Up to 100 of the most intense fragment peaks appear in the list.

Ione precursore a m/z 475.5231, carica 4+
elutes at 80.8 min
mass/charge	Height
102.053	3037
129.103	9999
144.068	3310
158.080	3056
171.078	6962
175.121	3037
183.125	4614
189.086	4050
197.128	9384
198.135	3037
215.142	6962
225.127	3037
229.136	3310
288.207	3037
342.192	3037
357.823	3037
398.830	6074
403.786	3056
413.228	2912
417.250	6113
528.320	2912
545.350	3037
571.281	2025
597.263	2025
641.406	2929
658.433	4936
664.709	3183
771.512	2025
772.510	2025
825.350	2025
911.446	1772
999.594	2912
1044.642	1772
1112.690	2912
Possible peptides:
1) ELSEAEKLEVLLKELR: probable, 90%
Theoretical neutral mass: 1898.0724 Da
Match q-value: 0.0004
From protein: Phosphoenolpyruvate carboxylase (ppc, P12880)
Taxon: Corynebacterium glutamicum
What each peak is: a1+ (102.053) | y1+ (175.121) | a2+ (215.142) | b2-H2O+ (225.127) | y2+ (288.207) | y3+ (417.250) | y4-NH3+ (528.320) | y4+ (545.350) | y5-NH3+ (641.406) | y5+ (658.433) | y6+ (771.512) | y6+ 13C (772.510)

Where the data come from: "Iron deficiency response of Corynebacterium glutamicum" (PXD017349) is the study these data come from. The biological material was derived from Corynebacterium glutamicum ATCC 13032. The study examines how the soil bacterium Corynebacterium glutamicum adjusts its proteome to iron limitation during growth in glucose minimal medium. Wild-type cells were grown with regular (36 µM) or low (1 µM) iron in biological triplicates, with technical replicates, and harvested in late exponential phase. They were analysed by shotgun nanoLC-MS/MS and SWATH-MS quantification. Conditions of this sample: strain: ATCC 13032; genotype: wild type; material: cells; medium: glucose minimal medium; time: late exponential phase; treatment: regular iron; dose: 36 µM iron. The digestion used trypsin. Analysis was carried out on TripleTOF 6600.